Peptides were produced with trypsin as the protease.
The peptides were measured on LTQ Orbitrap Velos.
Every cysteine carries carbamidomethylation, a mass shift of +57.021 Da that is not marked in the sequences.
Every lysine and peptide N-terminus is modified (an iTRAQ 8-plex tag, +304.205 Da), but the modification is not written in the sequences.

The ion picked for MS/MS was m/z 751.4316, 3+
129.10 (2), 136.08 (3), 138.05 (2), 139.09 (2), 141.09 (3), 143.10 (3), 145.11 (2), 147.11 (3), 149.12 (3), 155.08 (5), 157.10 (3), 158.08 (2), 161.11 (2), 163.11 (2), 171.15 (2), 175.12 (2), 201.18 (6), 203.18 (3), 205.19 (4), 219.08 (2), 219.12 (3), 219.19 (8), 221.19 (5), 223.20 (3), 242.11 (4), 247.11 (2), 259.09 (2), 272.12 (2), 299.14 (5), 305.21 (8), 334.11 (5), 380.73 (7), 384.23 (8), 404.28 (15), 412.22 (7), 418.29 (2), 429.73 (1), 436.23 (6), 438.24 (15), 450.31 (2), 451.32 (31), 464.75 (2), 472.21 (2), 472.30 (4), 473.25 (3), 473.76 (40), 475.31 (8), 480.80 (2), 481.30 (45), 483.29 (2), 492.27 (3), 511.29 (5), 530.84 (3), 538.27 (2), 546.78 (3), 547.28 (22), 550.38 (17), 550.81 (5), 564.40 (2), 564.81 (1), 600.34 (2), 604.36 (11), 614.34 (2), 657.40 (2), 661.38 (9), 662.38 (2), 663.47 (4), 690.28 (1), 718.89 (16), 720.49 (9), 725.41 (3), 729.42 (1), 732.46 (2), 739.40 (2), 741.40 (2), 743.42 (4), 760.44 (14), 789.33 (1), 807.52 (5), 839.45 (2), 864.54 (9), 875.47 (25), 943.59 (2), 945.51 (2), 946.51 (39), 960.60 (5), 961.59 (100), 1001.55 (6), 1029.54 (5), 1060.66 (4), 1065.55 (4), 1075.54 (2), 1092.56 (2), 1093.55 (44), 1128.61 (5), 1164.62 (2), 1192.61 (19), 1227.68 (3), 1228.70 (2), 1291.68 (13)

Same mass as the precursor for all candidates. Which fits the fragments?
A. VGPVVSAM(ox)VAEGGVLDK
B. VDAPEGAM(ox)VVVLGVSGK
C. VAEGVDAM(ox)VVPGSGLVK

C = VAEGVDAM(ox)VVPGSGLVK. Matched b and y ions stand at 3 for A, 3 for B and 20 for C.

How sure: very high
Ions assigned: GV-28 internal = 129.10; PG internal = 155.08; GV internal = 157.10; AM(ox) internal = 219.08; M(ox)V-28 internal = 219.12; PGS internal = 242.11; M(ox)V internal = 247.11; GVD internal = 272.12; PGSG internal = 299.14; DAM(ox) internal = 334.11; b1 = 404.28; PGSGL internal = 412.22; y1 = 451.32; y7-18^2 = 472.30; b2 = 475.31; y7^2 = 481.30; PGSGLV internal = 511.29; y8^2 = 530.84; y2 = 550.38; b3 = 604.36; b4 = 661.38; y3 = 663.47; y4 = 720.49; a5 = 732.46; b5 = 760.44; y5 = 807.52; y6 = 864.54; b6 = 875.47; b7 = 946.51; y7 = 961.59; b8-64 = 1029.54; y8 = 1060.66; a8 = 1065.55; b8-18 = 1075.54; b8 = 1093.55; b9-64 = 1128.61; a9 = 1164.62; b9 = 1192.61; b10-64 = 1227.68; b10 = 1291.68